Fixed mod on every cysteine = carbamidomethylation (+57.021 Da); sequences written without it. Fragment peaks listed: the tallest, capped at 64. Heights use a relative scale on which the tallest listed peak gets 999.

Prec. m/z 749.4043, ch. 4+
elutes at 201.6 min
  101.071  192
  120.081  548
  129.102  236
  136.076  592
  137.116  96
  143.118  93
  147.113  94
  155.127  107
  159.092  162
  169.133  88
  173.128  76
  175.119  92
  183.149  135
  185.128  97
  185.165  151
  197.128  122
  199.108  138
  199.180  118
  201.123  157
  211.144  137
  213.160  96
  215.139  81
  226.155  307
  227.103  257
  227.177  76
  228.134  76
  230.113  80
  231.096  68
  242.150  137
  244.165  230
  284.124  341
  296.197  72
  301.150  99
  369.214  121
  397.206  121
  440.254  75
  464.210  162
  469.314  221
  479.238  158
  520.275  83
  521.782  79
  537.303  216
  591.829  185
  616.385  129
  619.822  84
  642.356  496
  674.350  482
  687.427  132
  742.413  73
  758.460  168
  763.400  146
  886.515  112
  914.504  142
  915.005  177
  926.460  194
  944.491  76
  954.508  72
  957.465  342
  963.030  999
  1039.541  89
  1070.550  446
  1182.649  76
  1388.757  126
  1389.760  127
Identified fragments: {"imm Q": 101.07, "imm F": 120.08, "y1-H2O": 129.10, "imm Y": 136.08, "y1": 147.11, "int PL-CO": 183.15, "int TL-H2O": 197.13, "int PT": 199.11, "int PL": 211.14, "int TL": 215.14, "y2-H2O": 226.16, "b2-NH3": 227.10, "int LQ": 242.15, "y2": 244.17, "b3-NH3": 284.12, "b3": 301.15, "int LPEG": 397.21, "int PTLQ": 440.25, "b4": 464.21, "y4": 469.31, "b9 2+": 479.24, "int PPTLQ": 537.30, "y5": 616.39, "y17 3+": 642.36, "b6": 674.35, "y7": 758.46, "y8": 886.52, "y16 2+": 914.50, "y16 2+ isotope": 915.01, "y17-NH3 2+": 954.51, "b9": 957.47, "y17 2+": 963.03, "b10": 1070.55, "y12": 1388.76, "y12 isotope": 1389.76}
Proposed sequence: KN[+0.9840]GYPLPEGLPPTLQPEYLQAAFPKPK
Confidence: 99%
Formula: C142H216N32O39
Error: -0.7 ppm
Intensity explained: 73%
Source protein: RalBP1-associated Eps domain-containing protein 2 (REPS2, Q8NFH8)

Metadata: Taxonomy: Homo sapiens. Conditions of this sample: material: prostate tissue (FFPE); method: Super-SILAC spike-in, Q Exactive; extract: whole cell protein extract, FASP, SAX fractionated. Cleaved with trypsin. Fragmentation technique: HCD.